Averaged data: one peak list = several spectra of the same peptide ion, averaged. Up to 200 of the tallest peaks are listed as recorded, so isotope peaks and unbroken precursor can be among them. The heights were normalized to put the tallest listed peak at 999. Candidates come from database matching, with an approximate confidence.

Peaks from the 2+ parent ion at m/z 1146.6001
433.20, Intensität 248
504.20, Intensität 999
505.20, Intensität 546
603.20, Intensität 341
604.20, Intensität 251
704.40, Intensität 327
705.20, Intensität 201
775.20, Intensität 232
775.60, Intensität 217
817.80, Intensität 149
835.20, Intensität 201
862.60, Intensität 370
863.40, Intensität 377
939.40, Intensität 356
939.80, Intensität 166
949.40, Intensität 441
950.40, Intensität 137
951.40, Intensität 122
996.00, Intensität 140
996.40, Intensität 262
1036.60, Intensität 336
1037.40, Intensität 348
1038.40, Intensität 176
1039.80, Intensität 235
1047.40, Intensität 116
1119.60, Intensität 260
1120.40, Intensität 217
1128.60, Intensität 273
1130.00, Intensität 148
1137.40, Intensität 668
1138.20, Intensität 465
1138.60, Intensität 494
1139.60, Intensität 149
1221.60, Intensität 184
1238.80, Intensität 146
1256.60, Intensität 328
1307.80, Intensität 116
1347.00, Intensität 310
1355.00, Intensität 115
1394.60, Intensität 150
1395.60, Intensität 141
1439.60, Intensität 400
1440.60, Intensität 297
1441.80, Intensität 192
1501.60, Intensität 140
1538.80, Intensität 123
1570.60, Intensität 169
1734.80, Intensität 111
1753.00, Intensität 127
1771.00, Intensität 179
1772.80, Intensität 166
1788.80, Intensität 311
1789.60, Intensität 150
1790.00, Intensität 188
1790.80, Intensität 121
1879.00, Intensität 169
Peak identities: 433.20: y5, 504.20: y6 +A, 603.20: y7 +V, 704.40: y8 +T, 775.20: y9 +A, 862.60: y10 +S, 949.40: y11 +S, 1036.60: y12 +S, 1439.60: y16, 1538.80: y17 +V, 939.40: y20^2 +PLE, 996.40: y21^2 +L, 1039.80: y22^2 +S, 1256.60: b12, 1788.80: b18, 1570.60: b16-H2O, 950.40: y11 isotope, 1440.60: y16 isotope
Candidates, best first:
- TISLPLEVSSQTSSSATVASGAAK (very strong, 99%)
PTMs: none
Elemental formula: C96H166N26O38
Intensity explained: 41%
Bond coverage: 13 of 23
Stretches of unproven order: T1-I2, P5-E7, S9-T12, S20-K24

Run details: The sample was obtained from Danio rerio. Acquired with CID fragmentation. MS2 resolution: low (0.5 m/z tolerance).